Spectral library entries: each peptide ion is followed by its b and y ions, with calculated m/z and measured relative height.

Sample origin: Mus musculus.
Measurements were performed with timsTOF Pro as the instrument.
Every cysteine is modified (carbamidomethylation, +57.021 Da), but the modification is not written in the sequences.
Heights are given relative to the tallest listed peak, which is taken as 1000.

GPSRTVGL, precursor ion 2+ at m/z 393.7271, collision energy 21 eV
{398.215, 476} = b4
{499.262, 350} = b5
{545.341, 359} = y5
{598.331, 699} = b6
{632.373, 1000} = y6
{655.352, 708} = b7
{729.425, 495} = y7

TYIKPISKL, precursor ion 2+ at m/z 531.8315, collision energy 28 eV
{347.229, 689} = y3
{378.202, 495} = b3
{506.297, 158} = b4
{557.366, 1000} = y5
{603.350, 358} = b5
{685.461, 616} = y6
{716.434, 290} = b6
{798.545, 637} = y7
{803.466, 748} = b7
{931.561, 284} = b8

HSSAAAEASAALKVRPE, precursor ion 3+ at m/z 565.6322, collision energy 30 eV
{312.130, 244} = b3
{401.214, 546} = y3
{442.272, 597} = y8^2
{454.204, 496} = b5
{477.717, 832} = b11^2
{500.283, 177} = y4
{521.306, 723} = y10^2
{525.242, 1000} = b6
{621.346, 462} = y12^2
{628.378, 933} = y5
{654.284, 412} = b7
{692.383, 454} = y14^2
{725.321, 496} = b8
{735.899, 462} = y15^2
{741.462, 437} = y6
{779.415, 756} = y16^2
{812.353, 370} = b9
{812.499, 697} = y7
{883.390, 286} = b10
{883.536, 622} = y8
{954.428, 454} = b11
{970.568, 76} = y9
{1041.605, 445} = y10

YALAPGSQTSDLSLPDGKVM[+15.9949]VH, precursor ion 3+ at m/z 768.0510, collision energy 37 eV
{315.176, 381} = y5^2
{348.192, 410} = b3
{402.181, 168} = y3
{419.229, 361} = b4
{449.726, 171} = y8^2
{501.249, 165} = y4
{549.784, 132} = y10^2
{573.303, 200} = b6
{660.335, 65} = b7
{686.365, 181} = y6
{788.394, 158} = b8
{801.392, 129} = y7
{865.425, 155} = y16^2
{893.936, 358} = y17^2
{898.445, 261} = y8
{901.452, 94} = b18^2
{942.462, 1000} = y18^2
{977.981, 297} = y19^2
{1011.529, 219} = y9
{1034.523, 152} = y20^2
{1098.561, 145} = y10

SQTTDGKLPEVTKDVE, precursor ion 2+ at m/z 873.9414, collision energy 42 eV
{317.146, 154} = b3
{362.156, 269} = y3
{418.193, 910} = b4
{490.251, 833} = y4
{533.220, 808} = b5
{591.298, 769} = y5
{690.367, 590} = y6
{718.337, 526} = b7
{831.421, 897} = b8
{916.462, 1000} = y8
{1029.546, 590} = y9
{1057.516, 756} = b10

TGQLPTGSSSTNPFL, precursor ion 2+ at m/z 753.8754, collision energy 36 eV
{376.223, 1000} = y3
{400.219, 553} = b4
{490.266, 906} = y4
{497.272, 624} = b5
{591.314, 376} = y5
{598.320, 565} = b6
{655.341, 635} = b7
{742.373, 118} = b8
{765.378, 741} = y7
{829.405, 471} = b9
{909.431, 282} = y9
{916.437, 341} = b10
{1017.485, 224} = b11

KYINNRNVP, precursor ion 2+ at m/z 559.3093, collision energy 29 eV
{405.250, 238} = b3
{519.293, 366} = b4
{599.326, 70} = y5
{713.369, 1000} = y6
{826.453, 628} = y7
{903.480, 320} = b7
{989.516, 320} = y8
{1002.548, 267} = b8

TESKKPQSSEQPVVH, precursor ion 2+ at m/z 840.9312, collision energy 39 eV
{318.130, 608} = b3
{451.266, 1000} = y4
{574.320, 554} = b5
{795.400, 757} = y7
{799.431, 648} = b7
{882.432, 284} = y8
{886.463, 149} = b8
{1102.537, 514} = b10

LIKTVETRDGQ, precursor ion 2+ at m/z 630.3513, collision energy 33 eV
{355.270, 455} = b3
{456.318, 498} = b4
{475.226, 287} = y4
{555.386, 196} = b5
{576.274, 411} = y5
{684.429, 167} = b6
{705.316, 1000} = y6
{804.385, 708} = y7
{905.432, 909} = y8
{1033.527, 694} = y9